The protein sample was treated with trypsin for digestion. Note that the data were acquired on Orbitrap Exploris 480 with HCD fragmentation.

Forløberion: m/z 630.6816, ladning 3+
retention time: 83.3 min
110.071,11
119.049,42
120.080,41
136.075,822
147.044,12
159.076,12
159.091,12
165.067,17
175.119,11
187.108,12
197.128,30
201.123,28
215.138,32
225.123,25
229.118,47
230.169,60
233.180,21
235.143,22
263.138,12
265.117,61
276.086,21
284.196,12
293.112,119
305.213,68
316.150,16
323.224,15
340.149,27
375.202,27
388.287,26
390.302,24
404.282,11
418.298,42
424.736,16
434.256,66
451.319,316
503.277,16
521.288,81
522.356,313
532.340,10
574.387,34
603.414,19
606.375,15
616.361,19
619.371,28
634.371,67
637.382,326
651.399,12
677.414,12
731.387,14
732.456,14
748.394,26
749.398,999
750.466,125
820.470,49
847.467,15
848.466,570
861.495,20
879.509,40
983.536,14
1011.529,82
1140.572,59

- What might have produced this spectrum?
  (tmtpro)-ESLDVYELDAK(tmtpro) - 0.99

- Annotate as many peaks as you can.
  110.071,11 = unassigned
119.049,42 = unassigned
120.080,41 = unassigned
136.075,822 = immonium Y
147.044,12 = unassigned
159.076,12 = unassigned
159.091,12 = unassigned
165.067,17 = unassigned
175.119,11 = unassigned
187.108,12 = unassigned
197.128,30 = unassigned
201.123,28 = internal SL
215.138,32 = unassigned
225.123,25 = unassigned
229.118,47 = internal LD
230.169,60 = unassigned
233.180,21 = unassigned
235.143,22 = internal VY-CO
263.138,12 = internal VY
265.117,61 = internal YE-CO
276.086,21 = unassigned
284.196,12 = unassigned
293.112,119 = internal YE
305.213,68 = cleaved tag
316.150,16 = internal SLD
323.224,15 = unassigned
340.149,27 = unassigned
375.202,27 = unassigned
388.287,26 = unassigned
390.302,24 = unassigned
404.282,11 = unassigned
418.298,42 = unassigned
424.736,16 = unassigned
434.256,66 = b1
451.319,316 = y1
503.277,16 = b2-H2O
521.288,81 = b2
522.356,313 = y2
532.340,10 = unassigned
574.387,34 = unassigned
603.414,19 = unassigned
606.375,15 = a3
616.361,19 = b3-H2O
619.371,28 = y3-H2O
634.371,67 = b3
637.382,326 = y3
651.399,12 = unassigned
677.414,12 = unassigned
731.387,14 = b4-H2O
732.456,14 = y4-H2O
748.394,26 = unassigned
749.398,999 = b4
750.466,125 = y4
820.470,49 = a5
847.467,15 = unassigned
848.466,570 = b5
861.495,20 = y5-H2O
879.509,40 = y5
983.536,14 = a6
1011.529,82 = b6
1140.572,59 = b7